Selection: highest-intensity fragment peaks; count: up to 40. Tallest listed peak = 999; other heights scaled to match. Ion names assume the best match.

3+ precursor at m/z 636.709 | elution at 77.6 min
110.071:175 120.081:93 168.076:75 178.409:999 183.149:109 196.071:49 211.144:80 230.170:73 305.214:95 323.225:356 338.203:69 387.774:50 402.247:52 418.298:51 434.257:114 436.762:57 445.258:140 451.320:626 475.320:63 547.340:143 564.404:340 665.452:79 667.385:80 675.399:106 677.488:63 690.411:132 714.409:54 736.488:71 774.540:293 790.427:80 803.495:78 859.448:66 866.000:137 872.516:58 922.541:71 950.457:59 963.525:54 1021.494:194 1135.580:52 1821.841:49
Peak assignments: 305.214 = tag ion, 387.774 = y4++, 434.257 = b1+, 451.320 = y1+, 547.340 = b2+, 564.404 = y2+, 675.399 = b3+, 677.488 = y3+, 774.540 = y4+, 790.427 = b4+, 950.457 = b5+, 1021.494 = b6+
Call: [TMTpro]-ELQDC[Carbamidomethyl]ALPLLK[TMTpro]
Confidence: very strong, 99%
Mods: a TMTpro tag on the N-terminus, carbamidomethylation on C5 and a TMTpro tag on K11; Calculated mass: 1907.1047 Da; Matched intensity: 39%; Cleavages seen: 10 of 10; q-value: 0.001; Protein: Malate dehydrogenase, cytoplasmic (MDH1, P40925); Organism: Homo sapiens

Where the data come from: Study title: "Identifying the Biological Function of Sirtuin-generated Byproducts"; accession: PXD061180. Derived from Homo sapiens. Proteolysis: trypsin. Mass spectrometer: Orbitrap Fusion Lumos. Fragmentation method: HCD.